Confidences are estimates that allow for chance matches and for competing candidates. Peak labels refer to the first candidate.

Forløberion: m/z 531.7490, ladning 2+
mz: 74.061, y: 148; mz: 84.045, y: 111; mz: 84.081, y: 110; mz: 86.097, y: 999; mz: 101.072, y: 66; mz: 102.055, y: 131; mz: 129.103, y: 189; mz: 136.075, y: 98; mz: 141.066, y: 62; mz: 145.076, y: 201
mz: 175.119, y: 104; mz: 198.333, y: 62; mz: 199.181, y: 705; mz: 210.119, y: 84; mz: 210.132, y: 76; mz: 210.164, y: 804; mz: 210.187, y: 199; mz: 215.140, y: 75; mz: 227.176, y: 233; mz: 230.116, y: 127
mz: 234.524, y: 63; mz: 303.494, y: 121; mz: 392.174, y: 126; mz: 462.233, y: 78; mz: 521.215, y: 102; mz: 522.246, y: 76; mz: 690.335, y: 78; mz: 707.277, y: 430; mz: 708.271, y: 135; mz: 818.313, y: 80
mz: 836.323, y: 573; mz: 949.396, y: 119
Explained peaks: none
Call: none found

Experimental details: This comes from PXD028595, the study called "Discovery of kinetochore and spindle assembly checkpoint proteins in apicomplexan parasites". The origin of the sample is Plasmodium berghei anka. The study seeks kinetochore and spindle assembly checkpoint proteins in apicomplexan parasites, which lack most canonical kinetochore components. Tagged candidate proteins in Plasmodium berghei were immunoprecipitated and their interacting partners identified by LC-MS/MS, leading to nine new apicomplexan kinetochore proteins. The mass spectrometer used for acquisition was Q Exactive HF.